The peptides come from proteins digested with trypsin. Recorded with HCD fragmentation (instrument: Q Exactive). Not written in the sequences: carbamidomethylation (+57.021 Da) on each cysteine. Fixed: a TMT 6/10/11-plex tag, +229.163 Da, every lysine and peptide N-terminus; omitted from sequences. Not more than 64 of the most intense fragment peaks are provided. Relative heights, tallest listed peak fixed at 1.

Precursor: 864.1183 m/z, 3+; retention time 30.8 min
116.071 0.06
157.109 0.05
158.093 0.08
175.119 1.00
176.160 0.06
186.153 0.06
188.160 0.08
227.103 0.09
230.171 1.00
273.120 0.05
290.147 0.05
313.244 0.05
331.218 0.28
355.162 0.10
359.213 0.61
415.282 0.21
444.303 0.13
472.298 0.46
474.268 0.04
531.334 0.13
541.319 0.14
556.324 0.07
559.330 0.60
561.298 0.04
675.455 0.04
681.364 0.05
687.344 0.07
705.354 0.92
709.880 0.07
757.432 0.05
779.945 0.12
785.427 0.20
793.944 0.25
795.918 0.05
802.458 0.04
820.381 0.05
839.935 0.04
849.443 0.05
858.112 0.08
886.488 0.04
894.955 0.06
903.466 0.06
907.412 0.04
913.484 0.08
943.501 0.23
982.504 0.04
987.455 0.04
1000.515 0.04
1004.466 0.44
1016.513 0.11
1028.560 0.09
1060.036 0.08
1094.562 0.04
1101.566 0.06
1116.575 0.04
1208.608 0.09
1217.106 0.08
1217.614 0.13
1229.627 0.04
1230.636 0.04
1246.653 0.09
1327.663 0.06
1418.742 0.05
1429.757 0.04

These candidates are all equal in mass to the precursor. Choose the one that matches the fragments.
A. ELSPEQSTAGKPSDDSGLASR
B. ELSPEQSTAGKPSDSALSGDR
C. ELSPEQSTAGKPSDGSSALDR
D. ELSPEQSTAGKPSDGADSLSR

Selected: C, ELSPEQSTAGKPSDGSSALDR. Count the b and y ions that match: 24 for A, 25 for B, 28 for C and 24 for D.

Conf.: 99%
Assignments: 157.109 y1-H2O | 158.093 y1-NH3 | 175.119 y1 | 227.103 internal PE | 230.171 cleaved tag | 273.120 y2-NH3 | 290.147 y2 | 331.218 a1 | 355.162 internal PEQ | 359.213 b1 | 444.303 a2 | 472.298 b2 | 474.268 y4 | 531.334 a3 | 541.319 b3-H2O | 559.330 b3 | 561.298 y5 | 681.364 y11++ | 687.344 y7-H2O | 705.354 y7 | 709.880 y12++ | 757.432 a5 | 785.427 b5 | 793.944 b11++ | 795.918 y14++ | 820.381 y8 | 858.112 parent-H2O+++ | 894.955 y16-NH3++ | 903.466 y16++ | 907.412 y9 | 913.484 b6 | 943.501 b14++ | 982.504 b7-H2O | 1000.515 b7 | 1004.466 y10 | 1016.513 y18++ | 1060.036 y19++ | 1094.562 b18++ | 1101.566 b8 | 1116.575 y20++ | 1208.608 b20++ | 1229.627 b10 | 1230.636 b10 13C | 1418.742 y12